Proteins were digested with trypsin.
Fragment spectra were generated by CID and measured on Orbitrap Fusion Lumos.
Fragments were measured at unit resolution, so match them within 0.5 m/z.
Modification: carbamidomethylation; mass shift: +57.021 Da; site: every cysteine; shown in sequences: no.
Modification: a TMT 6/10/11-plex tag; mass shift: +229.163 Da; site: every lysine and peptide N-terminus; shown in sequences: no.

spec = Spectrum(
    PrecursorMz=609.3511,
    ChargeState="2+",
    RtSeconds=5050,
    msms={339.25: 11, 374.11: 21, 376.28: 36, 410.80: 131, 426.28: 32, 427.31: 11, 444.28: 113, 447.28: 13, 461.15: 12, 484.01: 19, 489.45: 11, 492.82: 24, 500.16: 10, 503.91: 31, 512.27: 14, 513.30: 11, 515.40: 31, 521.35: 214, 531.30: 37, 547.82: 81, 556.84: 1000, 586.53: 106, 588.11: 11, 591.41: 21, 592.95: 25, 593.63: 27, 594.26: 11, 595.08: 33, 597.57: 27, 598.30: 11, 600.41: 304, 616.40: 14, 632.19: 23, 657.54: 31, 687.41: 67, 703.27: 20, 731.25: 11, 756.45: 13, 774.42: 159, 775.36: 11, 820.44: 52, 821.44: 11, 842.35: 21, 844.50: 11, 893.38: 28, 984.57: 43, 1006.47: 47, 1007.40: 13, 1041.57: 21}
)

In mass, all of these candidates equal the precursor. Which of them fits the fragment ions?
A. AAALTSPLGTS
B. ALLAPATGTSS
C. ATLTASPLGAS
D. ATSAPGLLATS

The answer is C.

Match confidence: near certain, 99%
Labelled peaks:
mz,ion
426.28,y5-H2O
427.31,y5-H2O M+1
444.28,y5
515.40,b3
531.30,y6
600.41,prec-H2O^2+
687.41,b5
774.42,b6
775.36,b6 M+1
984.57,b8
1041.57,b9